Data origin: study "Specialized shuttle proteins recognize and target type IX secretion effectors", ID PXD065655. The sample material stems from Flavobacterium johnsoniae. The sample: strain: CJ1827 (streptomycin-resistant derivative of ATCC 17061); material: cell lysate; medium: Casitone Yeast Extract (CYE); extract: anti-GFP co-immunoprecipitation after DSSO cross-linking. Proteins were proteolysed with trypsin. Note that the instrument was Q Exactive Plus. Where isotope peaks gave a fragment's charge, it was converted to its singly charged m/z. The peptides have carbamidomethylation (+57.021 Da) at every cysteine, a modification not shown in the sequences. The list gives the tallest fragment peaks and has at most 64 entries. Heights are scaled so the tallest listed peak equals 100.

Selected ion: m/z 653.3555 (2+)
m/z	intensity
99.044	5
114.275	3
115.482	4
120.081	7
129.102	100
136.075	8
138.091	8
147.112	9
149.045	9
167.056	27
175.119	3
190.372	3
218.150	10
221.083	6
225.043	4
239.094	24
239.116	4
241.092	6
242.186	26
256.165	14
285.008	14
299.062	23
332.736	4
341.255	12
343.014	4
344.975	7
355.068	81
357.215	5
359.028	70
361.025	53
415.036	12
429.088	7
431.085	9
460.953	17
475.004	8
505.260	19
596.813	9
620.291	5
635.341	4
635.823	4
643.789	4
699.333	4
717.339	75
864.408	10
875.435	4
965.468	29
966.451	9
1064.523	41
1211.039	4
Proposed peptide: IKVTFPN[Deamidated]GTEAK [0.99]
Chemical formula: C59H96N14O19; Precursor error: -0.9 ppm; Explained intensity: 40%; Backbone bonds with an ion: 9 of 11; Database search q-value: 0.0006; Observed mass: 1304.696 Da; Residues whose order the peaks leave open: G8-E10
Fragment matches: 147.112 -> y1; 218.150 -> y2; 505.260 -> y5; 620.291 -> y6; 717.339 -> y7; 864.408 -> y8; 1064.523 -> y10; 596.813 -> y11^2; 242.186 -> b2; 341.255 -> b3; 129.102 -> y1-H2O; 699.333 -> y7-H2O; 120.081 -> imm F